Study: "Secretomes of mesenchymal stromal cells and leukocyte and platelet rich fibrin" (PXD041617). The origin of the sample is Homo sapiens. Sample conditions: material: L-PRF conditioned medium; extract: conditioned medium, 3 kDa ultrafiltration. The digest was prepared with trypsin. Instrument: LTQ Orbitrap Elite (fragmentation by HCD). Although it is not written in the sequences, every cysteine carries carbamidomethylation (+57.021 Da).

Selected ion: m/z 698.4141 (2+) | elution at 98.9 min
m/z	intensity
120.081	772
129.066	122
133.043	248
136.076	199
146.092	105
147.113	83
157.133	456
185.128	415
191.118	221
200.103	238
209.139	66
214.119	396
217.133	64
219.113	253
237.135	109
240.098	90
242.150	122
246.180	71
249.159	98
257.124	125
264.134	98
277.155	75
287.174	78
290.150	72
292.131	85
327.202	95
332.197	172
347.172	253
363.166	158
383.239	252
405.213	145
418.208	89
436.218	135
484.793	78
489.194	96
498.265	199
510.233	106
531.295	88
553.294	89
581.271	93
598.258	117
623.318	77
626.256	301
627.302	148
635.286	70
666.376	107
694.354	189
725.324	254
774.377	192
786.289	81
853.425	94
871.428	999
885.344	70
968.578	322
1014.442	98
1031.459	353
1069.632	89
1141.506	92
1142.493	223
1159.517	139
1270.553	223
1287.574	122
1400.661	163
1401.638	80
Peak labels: y1 +K 147.113, y10 968.578, y10++ 484.793, y11 +T 1069.632, b2 +VN 214.119, b3 +I 327.202
Peptide call: VNITPAEVGVLVGK
How sure: tentative, 40%
Runners-up: none in contention
Precursor neutral mass: 1394.814 Da